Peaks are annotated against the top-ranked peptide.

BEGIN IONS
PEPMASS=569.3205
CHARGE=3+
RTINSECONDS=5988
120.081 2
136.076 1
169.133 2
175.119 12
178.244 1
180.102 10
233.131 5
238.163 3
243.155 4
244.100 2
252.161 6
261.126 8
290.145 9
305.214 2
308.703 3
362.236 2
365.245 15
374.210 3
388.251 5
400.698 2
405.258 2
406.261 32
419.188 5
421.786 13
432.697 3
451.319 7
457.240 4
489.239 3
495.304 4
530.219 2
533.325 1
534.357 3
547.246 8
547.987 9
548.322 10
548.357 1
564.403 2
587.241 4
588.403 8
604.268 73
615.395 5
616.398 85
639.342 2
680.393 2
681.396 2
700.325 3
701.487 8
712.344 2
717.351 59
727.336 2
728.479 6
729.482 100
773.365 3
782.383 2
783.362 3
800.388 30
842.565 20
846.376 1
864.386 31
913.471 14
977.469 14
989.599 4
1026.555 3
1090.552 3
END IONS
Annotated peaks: 729.48 b4 | 616.40 b3 | 604.27 y5 | 717.35 y6 | 406.26 b1 | 864.39 y7 | 800.39 y7-CH4SO | 842.57 b5 | 913.47 y8-CH4SO | 977.47 y8 | 175.12 y1 | 548.32 precursor-CH4SO^3 isotope | 290.15 y2 | 547.99 precursor-CH4SO^3 | 588.40 a3 | 261.13 int. LM[+15.9949] | 547.25 y4 | 701.49 a4 | 419.19 y3 | 233.13 int. LM[+15.9949]-CO | 989.60 b6 | 457.24 y8-CH4SO^2 | 587.24 y5-NH3 | 374.21 int. LLM[+15.9949] | 1026.56 y9-CH4SO | 700.33 y6-NH3 | 432.70 y7^2 | 489.24 y8^2 | 1090.55 y9 | 400.70 y7-CH4SO^2 | 530.22 y4-NH3 | 305.21 intact tag | 846.38 y7-H2O
Hits: {"[+304.2071]-TPLLLM[+15.9949]LGQEDR": "secure"}
Molecular formula: C68[13C]7H129N17[15N]2O23S | Calculated monoisotopic mass: 1704.9405 Da | Cleavages seen: 10 of 11 | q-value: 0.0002 | Source protein: Acylamino-acid-releasing enzyme (APEH, P13798) | Protein positions: 665-676 | Protein's organism: Homo sapiens | Precursor neutral mass: 1704.940 Da | Stretches of unproven order: P2-L3

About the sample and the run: The analysed material came from Homo sapiens. The digest was prepared with trypsin. MS instrument: Orbitrap Fusion Lumos | fragmentation: HCD.